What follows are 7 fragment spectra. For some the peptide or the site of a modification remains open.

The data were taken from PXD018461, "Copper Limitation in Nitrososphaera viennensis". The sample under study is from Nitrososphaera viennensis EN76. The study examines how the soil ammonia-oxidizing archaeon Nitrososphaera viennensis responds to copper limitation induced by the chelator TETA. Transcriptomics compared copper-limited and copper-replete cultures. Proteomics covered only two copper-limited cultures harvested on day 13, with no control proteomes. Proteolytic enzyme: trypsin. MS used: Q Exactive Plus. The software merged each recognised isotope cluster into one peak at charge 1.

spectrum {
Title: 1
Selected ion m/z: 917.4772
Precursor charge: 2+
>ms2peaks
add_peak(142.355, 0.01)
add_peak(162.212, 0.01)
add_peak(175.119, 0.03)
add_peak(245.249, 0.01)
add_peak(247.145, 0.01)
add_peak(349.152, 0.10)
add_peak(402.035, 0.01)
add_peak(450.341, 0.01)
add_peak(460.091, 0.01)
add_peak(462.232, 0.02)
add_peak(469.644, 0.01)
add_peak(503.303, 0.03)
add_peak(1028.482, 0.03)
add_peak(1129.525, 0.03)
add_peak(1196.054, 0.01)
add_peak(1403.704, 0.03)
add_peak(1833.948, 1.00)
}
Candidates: {"YNAILLTGSGEPDRATR": "90%"}
Assigned peaks: 175.12 -> y1+ +R | 503.30 -> y4+ +RAT | 349.15 -> b3+ +YNA | 462.23 -> b4+ +I | 1028.48 -> y10-NH3+ | 1129.53 -> y11-NH3+ | 1833.95 -> p+

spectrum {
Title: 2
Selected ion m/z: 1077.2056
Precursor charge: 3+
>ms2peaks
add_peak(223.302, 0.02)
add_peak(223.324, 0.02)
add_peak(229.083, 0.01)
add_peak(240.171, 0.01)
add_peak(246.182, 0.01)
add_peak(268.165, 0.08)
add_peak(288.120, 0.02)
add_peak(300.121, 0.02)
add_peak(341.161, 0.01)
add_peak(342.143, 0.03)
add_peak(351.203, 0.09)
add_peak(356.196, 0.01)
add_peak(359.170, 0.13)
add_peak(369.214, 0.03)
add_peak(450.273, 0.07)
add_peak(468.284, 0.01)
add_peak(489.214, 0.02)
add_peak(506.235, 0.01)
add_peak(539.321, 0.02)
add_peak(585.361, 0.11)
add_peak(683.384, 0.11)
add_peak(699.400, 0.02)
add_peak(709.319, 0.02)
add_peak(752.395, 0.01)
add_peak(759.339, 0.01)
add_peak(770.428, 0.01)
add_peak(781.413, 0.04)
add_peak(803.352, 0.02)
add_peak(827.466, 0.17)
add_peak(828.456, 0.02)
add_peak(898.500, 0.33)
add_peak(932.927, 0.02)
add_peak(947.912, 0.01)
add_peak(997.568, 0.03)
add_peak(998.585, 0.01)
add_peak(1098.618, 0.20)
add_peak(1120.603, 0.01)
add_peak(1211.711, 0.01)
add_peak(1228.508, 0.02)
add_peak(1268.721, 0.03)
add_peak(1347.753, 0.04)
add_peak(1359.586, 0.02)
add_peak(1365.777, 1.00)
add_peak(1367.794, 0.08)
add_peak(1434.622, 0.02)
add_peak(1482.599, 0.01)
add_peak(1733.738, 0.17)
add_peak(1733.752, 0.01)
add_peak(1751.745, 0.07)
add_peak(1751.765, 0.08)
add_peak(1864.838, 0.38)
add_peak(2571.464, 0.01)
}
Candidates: {"NPFFC(+57.02)C(+57.02)VISHTATSEIPGLTVAGANPELVK": "99%"}
Assigned peaks: 246.18 -> y2+ +VK | 585.36 -> y5+ +PEL | 699.40 -> y6+ +N | 770.43 -> y7+ +A | 827.47 -> y8+ +G | 898.50 -> y9+ +A | 997.57 -> y10+ +V | 1098.62 -> y11+ +T | 1211.71 -> y12+ +L | 1268.72 -> y13+ +G | 1365.78 -> y14+ +P | 683.38 -> y14++ | 359.17 -> b3+ +NPF | 506.24 -> b4+ +F | 1434.62 -> b12+ | 1751.75 -> b15+ +TSE | 1864.84 -> b16+ +I | 932.93 -> b16++ | 1347.75 -> y14-H2O+ | 341.16 -> b3-H2O+ | 342.14 -> b3-NH3+ | 489.21 -> b4-NH3+ | 709.32 -> b12-NH3++ | 759.34 -> b13-H2O++ | 803.35 -> b14-NH3++ | 1733.74 -> b15-H2O+ | 268.17 -> IPG internal | 369.21 -> PGLT internal | 468.28 -> PGLTV internal | 539.32 -> PGLTVA internal

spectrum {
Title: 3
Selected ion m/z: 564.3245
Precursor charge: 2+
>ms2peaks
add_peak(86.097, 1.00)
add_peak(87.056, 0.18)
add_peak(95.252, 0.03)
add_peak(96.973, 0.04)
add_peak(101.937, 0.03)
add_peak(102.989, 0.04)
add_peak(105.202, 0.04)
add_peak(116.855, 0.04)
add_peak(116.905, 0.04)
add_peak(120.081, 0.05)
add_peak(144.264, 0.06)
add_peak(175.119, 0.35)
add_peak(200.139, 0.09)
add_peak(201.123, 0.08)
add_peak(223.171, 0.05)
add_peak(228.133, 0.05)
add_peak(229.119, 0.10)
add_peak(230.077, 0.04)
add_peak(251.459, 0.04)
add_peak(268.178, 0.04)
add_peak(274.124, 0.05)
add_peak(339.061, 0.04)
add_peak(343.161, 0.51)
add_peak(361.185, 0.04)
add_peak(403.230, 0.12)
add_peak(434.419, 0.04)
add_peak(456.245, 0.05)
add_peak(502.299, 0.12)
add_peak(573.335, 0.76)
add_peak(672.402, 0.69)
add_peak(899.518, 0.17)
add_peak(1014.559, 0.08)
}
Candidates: {"LDNLVAVLDR": "99%"}
Assigned peaks: 175.12 -> y1+ +R | 403.23 -> y3+ +LD | 502.30 -> y4+ +V | 573.34 -> y5+ +A | 672.40 -> y6+ +V | 1014.56 -> y9+ +DNL | 229.12 -> b2+ +LD | 343.16 -> b3+ +N | 456.25 -> b4+ +L | 201.12 -> a2+ | 200.14 -> NL-CO internal | 228.13 -> NL internal | 230.08 -> DN internal | 86.10 -> immonium L/I | 87.06 -> immonium N

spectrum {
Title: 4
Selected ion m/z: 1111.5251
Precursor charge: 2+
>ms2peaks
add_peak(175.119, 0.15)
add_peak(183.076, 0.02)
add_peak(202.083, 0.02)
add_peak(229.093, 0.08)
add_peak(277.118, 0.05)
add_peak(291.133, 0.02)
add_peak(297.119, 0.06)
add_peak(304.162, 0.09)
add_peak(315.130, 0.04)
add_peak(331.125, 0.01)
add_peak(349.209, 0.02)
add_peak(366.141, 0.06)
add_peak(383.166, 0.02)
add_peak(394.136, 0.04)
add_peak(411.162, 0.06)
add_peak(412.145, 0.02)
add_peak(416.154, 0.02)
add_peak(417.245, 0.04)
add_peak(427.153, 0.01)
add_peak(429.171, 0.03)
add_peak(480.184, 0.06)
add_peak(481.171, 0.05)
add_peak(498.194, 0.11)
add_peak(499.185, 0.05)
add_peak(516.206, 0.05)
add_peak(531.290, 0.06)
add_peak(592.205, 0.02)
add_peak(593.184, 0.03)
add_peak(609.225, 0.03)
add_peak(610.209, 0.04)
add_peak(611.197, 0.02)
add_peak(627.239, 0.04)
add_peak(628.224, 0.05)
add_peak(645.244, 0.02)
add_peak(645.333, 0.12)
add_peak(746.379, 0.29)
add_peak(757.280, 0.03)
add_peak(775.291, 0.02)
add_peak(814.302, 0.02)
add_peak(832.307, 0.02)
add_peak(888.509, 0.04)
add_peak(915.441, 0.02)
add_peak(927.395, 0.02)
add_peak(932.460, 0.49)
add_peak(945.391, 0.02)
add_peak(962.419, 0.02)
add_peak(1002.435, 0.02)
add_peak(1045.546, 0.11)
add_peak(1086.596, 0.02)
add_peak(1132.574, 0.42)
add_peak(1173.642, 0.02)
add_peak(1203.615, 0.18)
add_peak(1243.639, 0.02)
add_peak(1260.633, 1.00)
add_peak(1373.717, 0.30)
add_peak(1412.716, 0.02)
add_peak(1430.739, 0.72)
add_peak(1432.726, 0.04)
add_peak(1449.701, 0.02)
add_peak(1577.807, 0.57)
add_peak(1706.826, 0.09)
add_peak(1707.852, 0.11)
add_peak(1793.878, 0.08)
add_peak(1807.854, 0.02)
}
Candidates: {"EANNSEFGLGASIWTNNIER": "99%"}
Assigned peaks: 175.12 -> y1+ +R | 304.16 -> y2+ +E | 417.25 -> y3+ +I | 531.29 -> y4+ +N | 645.33 -> y5+ +N | 746.38 -> y6+ +T | 932.46 -> y7+ +W | 1045.55 -> y8+ +I | 1132.57 -> y9+ +S | 1203.62 -> y10+ +A | 1260.63 -> y11+ +G | 1373.72 -> y12+ +L | 1430.74 -> y13+ +G | 1577.81 -> y14+ +F | 1706.83 -> y15+ +E | 1793.88 -> y16+ +S | 315.13 -> b3+ +EAN | 429.17 -> b4+ +N | 516.21 -> b5+ +S | 645.24 -> b6+ +E | 962.42 -> b9+ +FGL | 915.44 -> y7-NH3+ | 1412.72 -> y13-H2O+ | 183.08 -> b2-H2O+ | 297.12 -> b3-H2O+ | 411.16 -> b4-H2O+ | 412.15 -> b4-NH3+ | 498.19 -> b5-H2O+ | 499.19 -> b5-NH3+ | 627.24 -> b6-H2O+ | 628.22 -> b6-NH3+ | 775.29 -> b7-NH3+ | 832.31 -> b8-NH3+ | 945.39 -> b9-NH3+ | 202.08 -> NS internal | 229.09 -> NN internal | 277.12 -> EF internal | 331.13 -> NSE internal

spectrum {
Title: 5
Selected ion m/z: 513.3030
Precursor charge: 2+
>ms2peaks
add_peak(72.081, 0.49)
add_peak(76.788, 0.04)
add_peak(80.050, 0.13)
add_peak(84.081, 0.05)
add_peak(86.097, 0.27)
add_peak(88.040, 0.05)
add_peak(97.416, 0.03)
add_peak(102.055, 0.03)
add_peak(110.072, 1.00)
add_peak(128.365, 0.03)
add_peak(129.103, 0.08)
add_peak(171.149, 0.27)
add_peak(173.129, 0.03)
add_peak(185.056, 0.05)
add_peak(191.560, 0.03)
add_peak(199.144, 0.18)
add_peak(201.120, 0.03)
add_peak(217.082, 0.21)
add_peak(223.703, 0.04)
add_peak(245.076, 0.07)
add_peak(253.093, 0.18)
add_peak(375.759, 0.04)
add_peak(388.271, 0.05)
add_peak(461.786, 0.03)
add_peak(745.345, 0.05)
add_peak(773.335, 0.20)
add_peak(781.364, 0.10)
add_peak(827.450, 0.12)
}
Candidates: {"VVAELPGVNK": "60%", "something else": "40%"}
Assigned peaks: 827.45 -> y8+ | 199.14 -> b2+ +VV | 129.10 -> y1-H2O+ | 171.15 -> a2+ | 72.08 -> immonium V | 84.08 -> immonium K-NH3 | 86.10 -> immonium L/I | 102.06 -> immonium E

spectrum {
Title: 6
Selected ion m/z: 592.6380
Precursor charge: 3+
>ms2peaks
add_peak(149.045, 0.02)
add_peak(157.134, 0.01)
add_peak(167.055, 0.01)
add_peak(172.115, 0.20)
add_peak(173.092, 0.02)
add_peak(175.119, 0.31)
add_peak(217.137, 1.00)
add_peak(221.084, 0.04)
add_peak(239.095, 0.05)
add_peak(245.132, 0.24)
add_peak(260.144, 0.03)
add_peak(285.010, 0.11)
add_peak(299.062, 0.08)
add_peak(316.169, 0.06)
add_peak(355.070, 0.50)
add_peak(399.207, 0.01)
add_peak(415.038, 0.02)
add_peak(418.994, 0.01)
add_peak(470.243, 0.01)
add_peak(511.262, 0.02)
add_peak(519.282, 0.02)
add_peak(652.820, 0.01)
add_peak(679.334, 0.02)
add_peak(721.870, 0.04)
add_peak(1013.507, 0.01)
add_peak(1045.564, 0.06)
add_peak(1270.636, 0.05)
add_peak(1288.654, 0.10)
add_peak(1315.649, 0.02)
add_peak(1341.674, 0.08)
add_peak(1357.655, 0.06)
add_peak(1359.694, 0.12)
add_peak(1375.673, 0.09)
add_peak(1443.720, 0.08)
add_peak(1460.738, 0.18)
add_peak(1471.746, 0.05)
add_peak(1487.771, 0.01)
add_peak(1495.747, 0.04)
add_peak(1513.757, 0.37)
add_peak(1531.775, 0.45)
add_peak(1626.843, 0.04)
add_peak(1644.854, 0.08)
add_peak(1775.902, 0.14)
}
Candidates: {"MIATAGADRLQEGMRR": "99%"}
Assigned peaks: 175.12 -> y1+ +R | 519.28 -> y4+ +GMR | 260.14 -> y4++ | 1045.56 -> y8+ | 1288.65 -> y11+ +GAD | 1359.69 -> y12+ +A | 1460.74 -> y13+ +T | 1531.78 -> y14+ +A | 511.26 -> y14+++ | 1644.85 -> y15+ +I | 245.13 -> b2+ +MI | 316.17 -> b3+ +A | 1270.64 -> y11-H2O+ | 1341.67 -> y12-H2O+ | 1443.72 -> y13-NH3+ | 721.87 -> y13-H2O++ | 1513.76 -> y14-H2O+ | 1626.84 -> y15-H2O+ | 399.21 -> b4-H2O+ | 470.24 -> b5-H2O+ | 217.14 -> a2+ | 1775.90 -> p+ | 173.09 -> AT internal

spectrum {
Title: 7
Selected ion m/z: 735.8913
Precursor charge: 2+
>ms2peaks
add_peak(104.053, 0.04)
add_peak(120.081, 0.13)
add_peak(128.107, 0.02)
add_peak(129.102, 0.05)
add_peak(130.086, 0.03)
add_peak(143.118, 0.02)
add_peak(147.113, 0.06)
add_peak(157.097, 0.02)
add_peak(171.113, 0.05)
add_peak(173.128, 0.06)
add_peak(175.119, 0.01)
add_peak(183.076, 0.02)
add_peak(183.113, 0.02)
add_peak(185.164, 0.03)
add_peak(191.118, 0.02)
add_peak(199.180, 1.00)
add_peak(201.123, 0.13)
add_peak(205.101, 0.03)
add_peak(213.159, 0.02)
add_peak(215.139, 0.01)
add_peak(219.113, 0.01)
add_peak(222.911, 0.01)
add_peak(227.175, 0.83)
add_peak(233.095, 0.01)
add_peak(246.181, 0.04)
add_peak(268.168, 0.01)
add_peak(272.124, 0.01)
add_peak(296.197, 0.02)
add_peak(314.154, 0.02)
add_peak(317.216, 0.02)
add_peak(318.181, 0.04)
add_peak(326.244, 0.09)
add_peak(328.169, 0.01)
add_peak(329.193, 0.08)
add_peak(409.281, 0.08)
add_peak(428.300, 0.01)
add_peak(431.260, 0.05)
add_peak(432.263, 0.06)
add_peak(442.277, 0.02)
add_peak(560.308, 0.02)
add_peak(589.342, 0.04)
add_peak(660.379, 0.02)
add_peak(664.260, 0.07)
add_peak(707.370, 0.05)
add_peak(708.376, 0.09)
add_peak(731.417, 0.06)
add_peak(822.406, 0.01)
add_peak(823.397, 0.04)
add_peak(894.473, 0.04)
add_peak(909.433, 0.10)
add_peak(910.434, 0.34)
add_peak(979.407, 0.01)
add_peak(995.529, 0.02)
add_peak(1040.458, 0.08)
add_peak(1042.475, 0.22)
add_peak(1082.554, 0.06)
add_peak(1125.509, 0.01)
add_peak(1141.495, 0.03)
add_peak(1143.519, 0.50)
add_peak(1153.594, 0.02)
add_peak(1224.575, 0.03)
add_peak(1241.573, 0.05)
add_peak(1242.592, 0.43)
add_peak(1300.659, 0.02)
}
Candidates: {"VAFASTYAAFIPGR": "90%"}
Assigned peaks: 175.12 -> y1+ +R | 329.19 -> y3+ +PG | 442.28 -> y4+ +I | 589.34 -> y5+ +F | 660.38 -> y6+ +A | 731.42 -> y7+ +A | 894.47 -> y8+ +Y | 995.53 -> y9+ +T | 1082.55 -> y10+ +S | 1153.59 -> y11+ +A | 1300.66 -> y12+ +F | 171.11 -> b2+ +VA | 318.18 -> b3+ +F | 143.12 -> a2+ | 120.08 -> immonium F